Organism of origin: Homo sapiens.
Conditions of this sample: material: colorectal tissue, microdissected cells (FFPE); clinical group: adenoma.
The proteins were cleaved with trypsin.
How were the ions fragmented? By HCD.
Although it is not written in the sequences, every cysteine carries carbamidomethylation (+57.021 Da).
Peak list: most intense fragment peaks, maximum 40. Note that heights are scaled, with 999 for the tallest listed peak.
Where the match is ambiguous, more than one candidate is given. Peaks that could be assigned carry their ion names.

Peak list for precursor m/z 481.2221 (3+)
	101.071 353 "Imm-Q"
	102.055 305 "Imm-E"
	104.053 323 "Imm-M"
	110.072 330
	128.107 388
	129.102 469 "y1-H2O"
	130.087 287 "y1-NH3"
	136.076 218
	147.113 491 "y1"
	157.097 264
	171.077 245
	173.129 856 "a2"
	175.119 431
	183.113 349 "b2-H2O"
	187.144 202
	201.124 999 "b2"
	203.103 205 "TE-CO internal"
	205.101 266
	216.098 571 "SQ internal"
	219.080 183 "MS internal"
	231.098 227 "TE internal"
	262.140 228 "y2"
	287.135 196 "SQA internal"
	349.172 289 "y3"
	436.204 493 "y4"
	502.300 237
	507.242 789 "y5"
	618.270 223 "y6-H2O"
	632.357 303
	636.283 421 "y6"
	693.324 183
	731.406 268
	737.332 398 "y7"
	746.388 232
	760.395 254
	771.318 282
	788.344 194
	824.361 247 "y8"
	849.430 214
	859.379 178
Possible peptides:
- VTMSQASTEASSDK, 0.99
PTMs: none; Chemical formula: C56H96N16O26S; Matched intensity: 65%; Backbone bonds with an ion: 9 of 13; From protein: Protein-arginine deiminase type-2 (PADI2, Q9Y2J8); Precursor neutral mass: 1440.644 Da